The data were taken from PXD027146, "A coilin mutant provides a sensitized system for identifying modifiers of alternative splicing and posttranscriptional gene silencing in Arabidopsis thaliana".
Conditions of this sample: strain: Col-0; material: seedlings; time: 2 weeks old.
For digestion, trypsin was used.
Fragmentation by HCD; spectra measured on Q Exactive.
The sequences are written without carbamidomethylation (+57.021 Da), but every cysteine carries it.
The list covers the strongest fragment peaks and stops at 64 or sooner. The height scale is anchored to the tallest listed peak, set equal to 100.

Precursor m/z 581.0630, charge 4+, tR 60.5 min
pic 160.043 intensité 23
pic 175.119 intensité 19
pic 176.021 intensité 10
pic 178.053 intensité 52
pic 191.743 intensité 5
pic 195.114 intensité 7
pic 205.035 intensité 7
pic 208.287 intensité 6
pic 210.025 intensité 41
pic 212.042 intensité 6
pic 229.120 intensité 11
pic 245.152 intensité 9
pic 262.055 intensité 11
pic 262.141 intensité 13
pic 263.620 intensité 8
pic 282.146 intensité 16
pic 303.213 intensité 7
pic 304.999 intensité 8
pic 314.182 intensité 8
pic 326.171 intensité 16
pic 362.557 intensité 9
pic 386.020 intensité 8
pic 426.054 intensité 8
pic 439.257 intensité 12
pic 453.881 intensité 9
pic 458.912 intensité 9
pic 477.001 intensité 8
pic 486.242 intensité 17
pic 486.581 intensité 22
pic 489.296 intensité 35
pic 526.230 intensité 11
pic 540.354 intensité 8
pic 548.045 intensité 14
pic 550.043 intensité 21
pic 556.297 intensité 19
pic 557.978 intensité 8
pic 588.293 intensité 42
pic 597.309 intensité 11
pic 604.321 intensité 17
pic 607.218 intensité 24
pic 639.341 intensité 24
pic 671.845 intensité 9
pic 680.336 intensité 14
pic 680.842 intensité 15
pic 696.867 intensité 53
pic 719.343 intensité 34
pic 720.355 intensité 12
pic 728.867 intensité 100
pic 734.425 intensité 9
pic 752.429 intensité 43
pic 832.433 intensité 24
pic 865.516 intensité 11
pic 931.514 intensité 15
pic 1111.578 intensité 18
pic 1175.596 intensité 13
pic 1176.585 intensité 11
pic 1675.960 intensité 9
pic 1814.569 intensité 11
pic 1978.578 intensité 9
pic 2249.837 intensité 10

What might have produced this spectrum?
AKNPLDLLPPSPM[Oxidation]VLDDWKR (99%)

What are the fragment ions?
175.12: y1
195.11: internal-PP
229.12: internal-LD
245.15: y3^2
282.15: internal-PPS
303.21: y2
314.18: b3
326.17: internal-PLD
439.26: internal-PLDL
486.24: y12^3
486.58: y12^3+i
489.30: y3
526.23: internal-PPSPM[Oxidation]
556.30: y9-CH4SO^2
588.29: y9^2
604.32: y4
639.34: b6
680.34: y11^2
680.84: y11^2+i
696.87: y12-CH4SO^2
719.34: y5
720.36: y12-NH3^2
728.87: y12^2
734.43: b7-H2O
752.43: b7
832.43: y6
865.52: b8
931.51: y7
1175.60: y9

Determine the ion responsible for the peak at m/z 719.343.
That's y5 at m/z 719.343, in other words the last 5 residues (DDWKR), charge 1+.

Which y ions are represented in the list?
y1, y2, y3, y4, y5, y6, y7, y9, y11 and y12.

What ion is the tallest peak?
The ion at m/z 728.867 is y12^2, corresponding to the last 12 residues (PPSPMVLDDWKR), charge 2+.

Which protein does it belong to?
Probable elongation factor 1-gamma 1 (At1g09640, O04487), residues 254 to 273 (not unique: other genes encoding it, 4).